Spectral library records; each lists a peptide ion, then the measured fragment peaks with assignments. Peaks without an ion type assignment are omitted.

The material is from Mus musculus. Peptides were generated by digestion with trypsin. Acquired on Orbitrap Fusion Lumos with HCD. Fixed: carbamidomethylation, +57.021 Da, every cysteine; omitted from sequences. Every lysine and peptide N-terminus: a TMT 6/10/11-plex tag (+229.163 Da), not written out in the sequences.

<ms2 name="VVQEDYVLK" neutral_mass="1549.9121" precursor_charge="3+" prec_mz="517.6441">
<MZ>1062.565 963.497 935.503 800.434 783.409 782.422 751.491 685.407 668.381 657.413 588.428 556.365 528.370 489.360 428.307 400.312 376.276 329.238 301.244 245.076 230.170 227.066 136.076</MZ>
<h>2 22 10 100 2 2 5 10 2 3 19 20 2 80 27 2 45 18 6 2 15 3 41</h>
<assignment>"b7" "b6" "a6" "b5" "b5-17" "b5-18" "y4" "b4" "b4-17" "a4" "y3" "b3" "a3" "y2" "b2" "a2" "y1" "b1" "a1" "ED internal" "whole tag" "ED-18 internal" "immonium Y"</assignment>
</ms2>
Match confidence: 99%

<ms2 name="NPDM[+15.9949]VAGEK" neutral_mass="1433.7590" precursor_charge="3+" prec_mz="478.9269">
<MZ>802.396 774.403 738.400 732.446 703.328 639.330 633.377 562.340 556.293 544.324 505.319 487.308 376.276 360.123 359.249 344.213 316.218 263.069 244.157 230.170 213.087 187.071 185.092</MZ>
<h>3 6 3 6 48 21 36 79 100 3 21 5 95 15 3 83 7 2 5 53 4 3 5</h>
<assignment>"b5" "a5" "b5-64" "y5" "b4" "b4-64" "y4" "y3" "b3" "y3-18" "y2" "y2-18" "y1" "PDM[+15.9949] internal" "y1-17" "b1" "a1" "DM[+15.9949] internal" "y2-18^2" "whole tag" "PD internal" "GE internal" "PD-28 internal"</assignment>
</ms2>
Match confidence: 99%